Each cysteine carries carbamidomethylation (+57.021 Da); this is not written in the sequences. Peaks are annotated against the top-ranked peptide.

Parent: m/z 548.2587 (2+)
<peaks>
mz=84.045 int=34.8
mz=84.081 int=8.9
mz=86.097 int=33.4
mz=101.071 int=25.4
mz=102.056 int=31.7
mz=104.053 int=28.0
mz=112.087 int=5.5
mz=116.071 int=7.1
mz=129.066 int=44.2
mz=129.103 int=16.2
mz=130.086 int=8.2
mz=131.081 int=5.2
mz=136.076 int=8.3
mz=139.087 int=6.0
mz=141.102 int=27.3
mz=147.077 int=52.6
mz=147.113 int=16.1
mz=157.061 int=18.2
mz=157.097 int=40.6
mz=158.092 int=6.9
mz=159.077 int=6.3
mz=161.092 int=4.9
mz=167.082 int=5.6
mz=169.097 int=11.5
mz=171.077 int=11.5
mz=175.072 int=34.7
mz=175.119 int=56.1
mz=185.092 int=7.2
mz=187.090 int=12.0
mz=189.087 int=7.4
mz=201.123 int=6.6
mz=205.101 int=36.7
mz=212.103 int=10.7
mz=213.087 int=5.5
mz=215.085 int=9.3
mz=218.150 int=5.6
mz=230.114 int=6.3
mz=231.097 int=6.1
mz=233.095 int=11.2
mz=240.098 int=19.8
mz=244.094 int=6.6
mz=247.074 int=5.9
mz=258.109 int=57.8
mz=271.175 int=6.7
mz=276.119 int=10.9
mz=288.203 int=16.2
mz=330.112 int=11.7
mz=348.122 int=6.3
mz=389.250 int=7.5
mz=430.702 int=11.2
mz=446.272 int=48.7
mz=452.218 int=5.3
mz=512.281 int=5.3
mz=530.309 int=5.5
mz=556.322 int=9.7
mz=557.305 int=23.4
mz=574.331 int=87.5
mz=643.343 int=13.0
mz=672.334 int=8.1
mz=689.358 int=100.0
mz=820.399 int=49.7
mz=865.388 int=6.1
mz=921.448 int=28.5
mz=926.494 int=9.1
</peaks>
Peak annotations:
m/z 84.05: imm. Q-NH3
m/z 86.10: imm. L/I
m/z 101.07: imm. Q
m/z 104.05: imm. M
m/z 112.09: imm. R-NH3
m/z 131.08: int(GT-CO)
m/z 147.08: a2
m/z 157.06: b2-H2O
m/z 158.09: y1-NH3
m/z 159.08: int(GT)
m/z 161.09: int(ST-CO)
m/z 171.08: int(ST-H2O)
m/z 175.07: b2
m/z 175.12: y1
m/z 189.09: int(ST)
m/z 205.10: int(TM-CO)
m/z 215.09: int(TM-H2O)
m/z 233.10: int(TM)
m/z 244.09: int(DQ)
m/z 247.07: int(MD)
m/z 258.11: b3-H2O
m/z 271.18: y2-NH3
m/z 276.12: b3
m/z 288.20: y2
m/z 330.11: int(TMD-H2O)
m/z 348.12: int(TMD)
m/z 389.25: y3
m/z 446.27: y4
m/z 452.22: y8-H2O 2+
m/z 556.32: y5-H2O
m/z 557.31: y5-NH3
m/z 574.33: y5
m/z 672.33: y6-NH3
m/z 689.36: y6
m/z 820.40: y7
m/z 921.45: y8
Suggested sequence: SSTMDQGTLR
Probability: 0.99
Theoretical neutral mass: 1094.5026 Da; Mass error: +0.2 ppm; Bond coverage: 8 of 9; Protein: Hydroxyacylglutathione hydrolase, mitochondrial (IGFALS, A0ABI7WDT4); Location: 42-51; Organism: Felis catus; Order not shown by the fragments: none

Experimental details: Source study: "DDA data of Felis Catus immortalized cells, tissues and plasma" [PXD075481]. The sample material stems from Felis catus. Sample details: material: brain tissue; health: healthy. The peptides result from digestion with trypsin. Precursors were fragmented using HCD; instrument: Q Exactive HF.